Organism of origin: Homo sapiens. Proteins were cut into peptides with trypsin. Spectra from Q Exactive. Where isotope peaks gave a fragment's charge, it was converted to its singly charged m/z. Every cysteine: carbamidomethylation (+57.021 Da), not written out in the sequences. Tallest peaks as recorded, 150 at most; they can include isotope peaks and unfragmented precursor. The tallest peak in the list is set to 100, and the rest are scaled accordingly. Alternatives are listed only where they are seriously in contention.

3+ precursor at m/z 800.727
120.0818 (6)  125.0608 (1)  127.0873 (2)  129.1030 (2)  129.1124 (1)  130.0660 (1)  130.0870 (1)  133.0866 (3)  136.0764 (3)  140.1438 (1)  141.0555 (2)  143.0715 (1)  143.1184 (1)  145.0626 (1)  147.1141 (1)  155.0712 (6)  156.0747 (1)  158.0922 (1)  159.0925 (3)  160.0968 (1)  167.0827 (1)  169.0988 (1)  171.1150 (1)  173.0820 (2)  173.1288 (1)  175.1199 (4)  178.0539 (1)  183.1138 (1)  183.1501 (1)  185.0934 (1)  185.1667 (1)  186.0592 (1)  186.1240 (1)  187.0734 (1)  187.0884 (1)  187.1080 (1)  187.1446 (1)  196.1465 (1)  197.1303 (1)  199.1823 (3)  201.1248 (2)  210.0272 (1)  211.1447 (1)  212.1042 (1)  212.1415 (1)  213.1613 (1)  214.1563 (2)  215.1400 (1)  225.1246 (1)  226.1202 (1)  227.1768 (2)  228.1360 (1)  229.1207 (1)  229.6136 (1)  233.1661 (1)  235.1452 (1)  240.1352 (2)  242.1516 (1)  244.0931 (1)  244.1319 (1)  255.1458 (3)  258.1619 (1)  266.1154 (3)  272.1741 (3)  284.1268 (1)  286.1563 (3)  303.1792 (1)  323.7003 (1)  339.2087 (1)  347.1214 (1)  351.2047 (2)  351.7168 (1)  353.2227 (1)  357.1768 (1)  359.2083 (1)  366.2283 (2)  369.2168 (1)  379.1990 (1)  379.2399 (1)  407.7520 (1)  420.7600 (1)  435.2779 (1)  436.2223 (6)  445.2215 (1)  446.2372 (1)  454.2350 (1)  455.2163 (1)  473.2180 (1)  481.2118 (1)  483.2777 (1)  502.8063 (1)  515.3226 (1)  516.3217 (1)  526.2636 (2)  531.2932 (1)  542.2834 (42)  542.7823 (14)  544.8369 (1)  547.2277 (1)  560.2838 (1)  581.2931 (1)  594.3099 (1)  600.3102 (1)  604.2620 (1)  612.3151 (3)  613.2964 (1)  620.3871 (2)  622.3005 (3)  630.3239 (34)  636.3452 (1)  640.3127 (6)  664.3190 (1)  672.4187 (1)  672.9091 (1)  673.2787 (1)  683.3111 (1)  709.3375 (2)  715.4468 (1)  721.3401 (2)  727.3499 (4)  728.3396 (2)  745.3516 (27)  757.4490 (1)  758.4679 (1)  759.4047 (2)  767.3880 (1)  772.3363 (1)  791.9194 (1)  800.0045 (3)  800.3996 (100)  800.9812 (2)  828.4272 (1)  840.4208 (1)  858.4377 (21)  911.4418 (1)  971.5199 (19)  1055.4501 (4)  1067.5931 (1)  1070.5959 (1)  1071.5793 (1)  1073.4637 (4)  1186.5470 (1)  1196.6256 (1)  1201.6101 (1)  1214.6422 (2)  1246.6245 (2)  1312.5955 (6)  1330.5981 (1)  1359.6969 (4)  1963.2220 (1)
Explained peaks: y1 = 175.1199; y2 = 272.1741; y3 = 359.2083; y4 = 446.2372; y6 = 630.3239; y7 = 745.3516; y8 = 858.4377; y9 = 971.5199; y10 = 1070.5959; y12 = 1214.6422; b2 = 187.0734; b3 = 284.1268; b5 = 454.2350; b6 = 640.3127; b7 = 727.3499; b11 = 1073.4637; b12 = 1186.5470; b14 = 1330.5981; y1-NH3 = 158.0922; y2-NH3 = 255.1458; y5-NH3 = 526.2636; y6-H2O = 612.3151; y6-NH3 = 613.2964; y8-H2O = 840.4208; y12-H2O = 1196.6256; y17-H2O^2 = 828.4272; b3-H2O = 266.1154; b4-H2O = 379.1990; b5-H2O = 436.2223; b6-H2O = 622.3005; b7-H2O = 709.3375; b11-H2O = 1055.4501; b14-H2O = 1312.5955; internal-LG-CO = 143.1184; internal-GS = 145.0626; internal-SP-H2O = 167.0827; internal-SV-H2O = 169.0988; internal-LG = 171.1150; internal-SL-CO = 173.1288; internal-SL-H2O = 183.1138; internal-PL-CO = 183.1501; internal-SP = 185.0934; internal-VL-CO = 185.1667; internal-SV = 187.1080; internal-LL-CO = 199.1823; internal-SL = 201.1248; internal-PL = 211.1447; internal-VL = 213.1613; internal-GSV-H2O = 226.1202; internal-LL = 227.1768; internal-LD = 229.1207; internal-GSV = 244.1319; internal-SSDG = 347.1214; imm. W = 159.0925; imm. W+i = 160.0968
Rank 1: EGPLGWSSDGSLGSVLLDSPSSPR
ID confidence: very strong
Other candidates: none in contention
Modifications: none | Calculated mass: 2399.1605 Da | Bond coverage: 16 of 23 | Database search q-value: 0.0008 | Protein: LIM domain-containing protein 1 (LIMD1, Q9UGP4) | Taxon: Homo sapiens | Precursor neutral mass: 2399.159 Da | Stretches of unproven order: E1-G2, L4-G5, S8-S11, G13-S14, S19-P20